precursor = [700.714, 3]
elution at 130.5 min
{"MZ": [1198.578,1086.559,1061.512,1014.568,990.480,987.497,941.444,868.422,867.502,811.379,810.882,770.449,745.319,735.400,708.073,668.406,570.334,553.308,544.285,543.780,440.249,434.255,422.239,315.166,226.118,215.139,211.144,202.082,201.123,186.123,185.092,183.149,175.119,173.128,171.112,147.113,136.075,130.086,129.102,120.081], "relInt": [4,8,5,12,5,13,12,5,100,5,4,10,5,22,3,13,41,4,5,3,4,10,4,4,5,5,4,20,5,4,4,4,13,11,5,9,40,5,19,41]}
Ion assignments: 175.119 -> y(1) +R; 570.334 -> y(5); 770.449 -> y(7) +SI; 867.502 -> y(8) +P; 434.255 -> y(8)^2; 1014.568 -> y(9) +F; 987.497 -> b(9); 1086.559 -> b(10) +V; 543.780 -> b(10)^2; 553.308 -> y(5)-NH3; 171.112 -> int. AV; 173.128 -> int. SI-CO; 183.149 -> int. IP-CO; 185.092 -> int. PS; 201.123 -> int. SI; 211.144 -> int. IP; 226.118 -> int. PQ; 315.166 -> int. SIN; 120.081 -> Imm-F
Plausible peptides:
1. GDKVIC(+57.02)SINVFPSIPQAVR: 90%
Elemental formula: C93H154N26O27S; Calculated monoisotopic mass: 2099.1197 Da; Matched intensity: 60%; Measured neutral mass: 2099.120 Da

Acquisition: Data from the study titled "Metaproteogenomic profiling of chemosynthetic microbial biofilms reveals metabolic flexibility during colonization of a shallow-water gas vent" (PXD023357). Experimental condition: organism: microbial mat metagenome (Epsilon- and Gammaproteobacteria); material: filamentous microbial biofilm; setting: shallow-water marine gas vent, about 3 m depth; extract: total protein, Laemmli buffer and urea, in-gel trypsin digest; method: label-free nanoLC-MS/MS, C18, Q Exactive HF, data-dependent acquisition. Digested with trypsin.